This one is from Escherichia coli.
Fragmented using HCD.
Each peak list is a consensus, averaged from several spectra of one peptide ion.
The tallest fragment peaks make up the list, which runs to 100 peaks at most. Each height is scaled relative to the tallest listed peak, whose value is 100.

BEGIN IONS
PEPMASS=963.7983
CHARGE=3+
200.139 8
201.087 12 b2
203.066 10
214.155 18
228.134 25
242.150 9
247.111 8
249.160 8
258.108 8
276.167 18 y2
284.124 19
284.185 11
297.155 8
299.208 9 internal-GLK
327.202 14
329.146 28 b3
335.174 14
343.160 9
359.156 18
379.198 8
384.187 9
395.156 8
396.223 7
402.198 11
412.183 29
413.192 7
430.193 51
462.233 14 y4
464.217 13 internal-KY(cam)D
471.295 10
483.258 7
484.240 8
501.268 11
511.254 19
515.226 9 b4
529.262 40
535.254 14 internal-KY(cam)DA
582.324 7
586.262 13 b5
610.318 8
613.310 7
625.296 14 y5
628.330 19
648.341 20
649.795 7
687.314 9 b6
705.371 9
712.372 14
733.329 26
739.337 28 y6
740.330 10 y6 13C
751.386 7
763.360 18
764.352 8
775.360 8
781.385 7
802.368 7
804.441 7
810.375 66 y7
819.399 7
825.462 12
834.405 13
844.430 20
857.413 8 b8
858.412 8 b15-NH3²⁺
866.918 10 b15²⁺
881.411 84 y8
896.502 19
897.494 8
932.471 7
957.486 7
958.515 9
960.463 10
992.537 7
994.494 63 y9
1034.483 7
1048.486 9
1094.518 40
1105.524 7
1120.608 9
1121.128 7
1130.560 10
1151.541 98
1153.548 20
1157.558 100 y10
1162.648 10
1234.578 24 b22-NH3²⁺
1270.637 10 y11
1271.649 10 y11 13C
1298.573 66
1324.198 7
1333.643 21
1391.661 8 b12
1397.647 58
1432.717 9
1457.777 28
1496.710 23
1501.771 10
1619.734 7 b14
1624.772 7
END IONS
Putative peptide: AEQWATGLKY(cam)DANNIYLAANYGETR 99%
Mods: carbamidomethylation on Y10 | Molecular formula: C128H189N35O42 | Monoisotopic mass: 2888.3729 Da | Explained intensity: 34% | Backbone bonds with an ion: 16 of 24 | Taxon: Escherichia coli